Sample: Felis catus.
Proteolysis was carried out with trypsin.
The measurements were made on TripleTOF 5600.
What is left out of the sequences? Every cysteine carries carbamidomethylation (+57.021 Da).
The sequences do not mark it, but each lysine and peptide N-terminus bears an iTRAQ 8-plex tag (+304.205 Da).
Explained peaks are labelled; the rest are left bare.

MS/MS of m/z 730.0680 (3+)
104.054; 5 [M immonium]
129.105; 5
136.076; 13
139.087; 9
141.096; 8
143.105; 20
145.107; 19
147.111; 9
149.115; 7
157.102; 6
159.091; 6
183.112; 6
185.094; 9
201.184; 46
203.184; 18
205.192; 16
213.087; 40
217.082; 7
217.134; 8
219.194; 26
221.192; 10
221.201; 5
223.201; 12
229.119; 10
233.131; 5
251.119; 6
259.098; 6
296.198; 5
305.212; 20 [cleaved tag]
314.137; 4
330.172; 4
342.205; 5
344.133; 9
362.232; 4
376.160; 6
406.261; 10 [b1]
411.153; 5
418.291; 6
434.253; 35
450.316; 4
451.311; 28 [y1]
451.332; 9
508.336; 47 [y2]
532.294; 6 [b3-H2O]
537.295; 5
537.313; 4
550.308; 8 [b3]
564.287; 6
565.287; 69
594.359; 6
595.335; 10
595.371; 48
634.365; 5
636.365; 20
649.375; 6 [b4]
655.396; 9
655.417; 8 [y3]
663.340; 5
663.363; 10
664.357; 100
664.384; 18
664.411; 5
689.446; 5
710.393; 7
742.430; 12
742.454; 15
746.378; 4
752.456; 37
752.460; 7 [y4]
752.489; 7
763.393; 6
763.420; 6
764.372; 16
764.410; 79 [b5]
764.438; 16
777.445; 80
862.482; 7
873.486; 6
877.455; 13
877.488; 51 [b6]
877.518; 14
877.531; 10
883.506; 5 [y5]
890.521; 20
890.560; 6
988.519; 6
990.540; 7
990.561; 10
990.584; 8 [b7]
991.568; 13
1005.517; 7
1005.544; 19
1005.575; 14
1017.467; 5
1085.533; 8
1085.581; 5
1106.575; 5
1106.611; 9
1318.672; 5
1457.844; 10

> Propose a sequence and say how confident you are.
#1 TGSVDIIVTDMPFGK (90%)
Likely interfering peptide: EMVIIDTPDMFSGK (3+), giving y3 595.37, b4 777.45, y5 873.49, b7 1106.61